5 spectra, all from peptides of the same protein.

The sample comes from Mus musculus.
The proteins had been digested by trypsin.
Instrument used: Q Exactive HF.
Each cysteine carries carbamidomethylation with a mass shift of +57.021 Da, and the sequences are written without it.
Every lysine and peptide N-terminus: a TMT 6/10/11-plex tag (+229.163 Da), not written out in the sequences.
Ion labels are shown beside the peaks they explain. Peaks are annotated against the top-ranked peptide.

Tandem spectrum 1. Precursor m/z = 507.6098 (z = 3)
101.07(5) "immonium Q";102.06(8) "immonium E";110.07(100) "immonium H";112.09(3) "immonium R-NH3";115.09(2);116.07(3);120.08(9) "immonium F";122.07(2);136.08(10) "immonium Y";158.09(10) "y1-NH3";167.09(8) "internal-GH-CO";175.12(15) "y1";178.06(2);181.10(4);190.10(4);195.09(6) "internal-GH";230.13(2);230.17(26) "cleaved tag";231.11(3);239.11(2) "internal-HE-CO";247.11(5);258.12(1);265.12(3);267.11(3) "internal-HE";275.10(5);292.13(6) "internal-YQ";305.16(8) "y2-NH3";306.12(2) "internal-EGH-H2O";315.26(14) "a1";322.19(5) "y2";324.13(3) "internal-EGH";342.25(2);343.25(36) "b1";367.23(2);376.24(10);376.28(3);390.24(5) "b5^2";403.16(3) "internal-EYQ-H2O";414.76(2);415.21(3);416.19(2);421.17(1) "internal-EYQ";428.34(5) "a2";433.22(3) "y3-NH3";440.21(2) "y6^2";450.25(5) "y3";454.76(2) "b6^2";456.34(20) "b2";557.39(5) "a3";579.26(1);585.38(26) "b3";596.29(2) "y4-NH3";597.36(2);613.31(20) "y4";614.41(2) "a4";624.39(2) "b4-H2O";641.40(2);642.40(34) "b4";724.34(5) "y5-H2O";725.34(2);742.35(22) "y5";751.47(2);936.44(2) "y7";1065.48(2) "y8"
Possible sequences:
* LIEGHEYQFR (99%)

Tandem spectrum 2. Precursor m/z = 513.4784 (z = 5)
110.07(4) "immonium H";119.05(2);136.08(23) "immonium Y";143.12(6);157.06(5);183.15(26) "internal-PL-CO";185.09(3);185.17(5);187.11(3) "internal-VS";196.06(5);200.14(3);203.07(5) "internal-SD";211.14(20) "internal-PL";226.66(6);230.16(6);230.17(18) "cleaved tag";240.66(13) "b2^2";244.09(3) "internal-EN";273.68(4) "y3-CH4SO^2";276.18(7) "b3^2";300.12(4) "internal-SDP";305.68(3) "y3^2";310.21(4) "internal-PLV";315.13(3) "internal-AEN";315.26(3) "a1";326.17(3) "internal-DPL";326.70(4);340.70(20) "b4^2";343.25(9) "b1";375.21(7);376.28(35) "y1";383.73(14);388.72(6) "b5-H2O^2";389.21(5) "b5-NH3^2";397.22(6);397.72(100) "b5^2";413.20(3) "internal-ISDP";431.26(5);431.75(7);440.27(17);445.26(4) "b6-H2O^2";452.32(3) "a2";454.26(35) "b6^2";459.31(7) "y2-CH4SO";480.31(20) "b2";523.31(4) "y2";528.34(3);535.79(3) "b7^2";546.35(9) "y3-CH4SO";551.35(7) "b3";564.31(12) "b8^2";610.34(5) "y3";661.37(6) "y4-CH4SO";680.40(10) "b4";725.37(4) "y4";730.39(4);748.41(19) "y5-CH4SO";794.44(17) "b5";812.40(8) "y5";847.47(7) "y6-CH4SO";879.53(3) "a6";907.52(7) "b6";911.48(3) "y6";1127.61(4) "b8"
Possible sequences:
* IHAENLYGISDPLVSDSM[Oxidation]K (99%)

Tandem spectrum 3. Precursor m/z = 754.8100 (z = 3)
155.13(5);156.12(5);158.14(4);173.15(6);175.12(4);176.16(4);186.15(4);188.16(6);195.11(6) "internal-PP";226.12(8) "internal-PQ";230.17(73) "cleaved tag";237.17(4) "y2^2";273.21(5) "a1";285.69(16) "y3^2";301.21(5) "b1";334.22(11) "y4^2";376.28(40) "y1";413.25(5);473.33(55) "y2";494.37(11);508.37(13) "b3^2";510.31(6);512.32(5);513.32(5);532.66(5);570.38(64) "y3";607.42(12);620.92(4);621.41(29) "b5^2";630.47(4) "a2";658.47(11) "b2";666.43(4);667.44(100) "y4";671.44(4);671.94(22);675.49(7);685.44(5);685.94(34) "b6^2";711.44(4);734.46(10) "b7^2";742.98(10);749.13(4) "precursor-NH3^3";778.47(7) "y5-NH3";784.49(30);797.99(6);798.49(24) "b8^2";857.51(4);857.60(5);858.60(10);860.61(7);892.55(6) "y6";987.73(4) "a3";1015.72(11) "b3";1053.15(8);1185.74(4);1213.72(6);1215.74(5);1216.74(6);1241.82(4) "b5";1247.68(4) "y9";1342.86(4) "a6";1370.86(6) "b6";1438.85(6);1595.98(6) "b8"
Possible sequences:
* AKKPEEPQPPPK (99%)

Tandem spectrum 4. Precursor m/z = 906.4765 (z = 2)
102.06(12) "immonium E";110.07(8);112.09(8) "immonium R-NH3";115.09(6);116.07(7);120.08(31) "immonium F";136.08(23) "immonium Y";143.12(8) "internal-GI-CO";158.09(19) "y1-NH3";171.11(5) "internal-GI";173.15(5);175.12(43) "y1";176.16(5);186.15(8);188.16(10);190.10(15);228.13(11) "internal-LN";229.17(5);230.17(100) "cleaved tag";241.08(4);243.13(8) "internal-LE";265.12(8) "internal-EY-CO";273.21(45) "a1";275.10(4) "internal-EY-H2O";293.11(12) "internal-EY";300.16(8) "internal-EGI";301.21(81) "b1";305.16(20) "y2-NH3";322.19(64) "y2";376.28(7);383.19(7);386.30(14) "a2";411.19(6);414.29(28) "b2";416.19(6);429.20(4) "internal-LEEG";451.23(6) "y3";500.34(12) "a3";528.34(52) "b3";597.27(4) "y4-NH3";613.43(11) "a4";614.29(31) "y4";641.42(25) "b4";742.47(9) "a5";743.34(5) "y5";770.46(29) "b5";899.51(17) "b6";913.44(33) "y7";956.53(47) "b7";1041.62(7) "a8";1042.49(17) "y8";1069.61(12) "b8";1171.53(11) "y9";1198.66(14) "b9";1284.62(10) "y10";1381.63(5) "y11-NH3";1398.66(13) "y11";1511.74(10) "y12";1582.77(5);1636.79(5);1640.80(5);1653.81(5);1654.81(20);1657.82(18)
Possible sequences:
* ALNLEEGIEYEFR (99%)

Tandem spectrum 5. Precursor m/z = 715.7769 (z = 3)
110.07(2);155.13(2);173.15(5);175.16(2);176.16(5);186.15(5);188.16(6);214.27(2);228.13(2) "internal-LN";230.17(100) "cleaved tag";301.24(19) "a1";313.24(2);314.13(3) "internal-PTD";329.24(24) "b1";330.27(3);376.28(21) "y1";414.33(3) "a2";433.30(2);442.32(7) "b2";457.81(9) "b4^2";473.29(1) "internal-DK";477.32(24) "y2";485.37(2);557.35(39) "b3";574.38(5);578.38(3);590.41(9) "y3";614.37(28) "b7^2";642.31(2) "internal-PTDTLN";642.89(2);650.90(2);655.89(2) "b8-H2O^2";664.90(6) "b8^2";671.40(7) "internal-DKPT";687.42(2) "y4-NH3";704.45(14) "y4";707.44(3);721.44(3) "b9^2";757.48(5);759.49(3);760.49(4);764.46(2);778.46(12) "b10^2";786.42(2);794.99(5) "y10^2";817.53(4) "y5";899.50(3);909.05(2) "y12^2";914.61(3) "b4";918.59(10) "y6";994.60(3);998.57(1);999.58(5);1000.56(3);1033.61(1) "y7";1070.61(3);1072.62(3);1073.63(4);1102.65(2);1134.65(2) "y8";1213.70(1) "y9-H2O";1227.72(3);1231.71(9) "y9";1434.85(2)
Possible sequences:
* VIDKPTDTLNITK (99%)

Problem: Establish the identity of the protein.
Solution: Titin (Ttn, A2ASS6).